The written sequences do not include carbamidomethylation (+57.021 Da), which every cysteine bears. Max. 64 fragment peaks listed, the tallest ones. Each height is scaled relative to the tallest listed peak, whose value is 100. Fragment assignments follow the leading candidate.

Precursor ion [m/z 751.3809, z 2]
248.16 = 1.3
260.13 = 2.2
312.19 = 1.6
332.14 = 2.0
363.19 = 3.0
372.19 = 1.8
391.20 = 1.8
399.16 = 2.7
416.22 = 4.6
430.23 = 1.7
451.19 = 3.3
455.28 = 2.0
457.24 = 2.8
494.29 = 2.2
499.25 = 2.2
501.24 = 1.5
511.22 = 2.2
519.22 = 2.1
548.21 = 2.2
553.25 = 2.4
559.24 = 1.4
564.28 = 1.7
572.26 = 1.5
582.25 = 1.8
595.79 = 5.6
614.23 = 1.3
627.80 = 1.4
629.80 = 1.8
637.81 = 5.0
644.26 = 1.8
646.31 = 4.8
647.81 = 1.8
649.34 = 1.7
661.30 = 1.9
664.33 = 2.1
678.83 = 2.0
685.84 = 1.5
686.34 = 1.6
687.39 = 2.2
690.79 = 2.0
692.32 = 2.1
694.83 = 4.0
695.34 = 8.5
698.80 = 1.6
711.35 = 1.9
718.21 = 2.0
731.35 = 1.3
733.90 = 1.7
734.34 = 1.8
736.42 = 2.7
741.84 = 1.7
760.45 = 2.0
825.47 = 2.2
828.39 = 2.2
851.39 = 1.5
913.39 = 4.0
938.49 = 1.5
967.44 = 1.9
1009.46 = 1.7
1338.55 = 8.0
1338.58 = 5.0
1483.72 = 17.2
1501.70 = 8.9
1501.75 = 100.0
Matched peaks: 1501.75: precursor; 595.79: y10++; 637.81: y11-NH3++; 646.31: y11++; 694.83: y12++; 913.39: b8; 363.19: y3; 736.42: y6; 564.28: b5; 686.34: y12-NH3++; 312.19: b3; 938.49: y8; 685.84: y12-H2O++; 627.80: b11++; 248.16: y2
Putative IDs: {"LPTHDSDFIIDTK": "90%"}
Mods: none
Molecular formula: C67H104N16O23
Matched intensity: 51%
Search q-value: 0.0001
Protein: Increased sodium tolerance protein 2 (IST2, P38250)
Location: 346-358
Species: Saccharomyces cerevisiae
Precursor neutral mass: 1500.747 Da
Stretches of unproven order: H4-D5, S6-D7, T12-K13

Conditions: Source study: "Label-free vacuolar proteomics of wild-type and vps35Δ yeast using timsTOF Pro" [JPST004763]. The sample was sourced from Saccharomyces cerevisiae. Conditions of this sample: strain: BY4741; material: isolated vacuoles; genotype: vps35 deletion; time: stationary phase. The protease here was trypsin. The mass spectrometer was timsTOF Pro.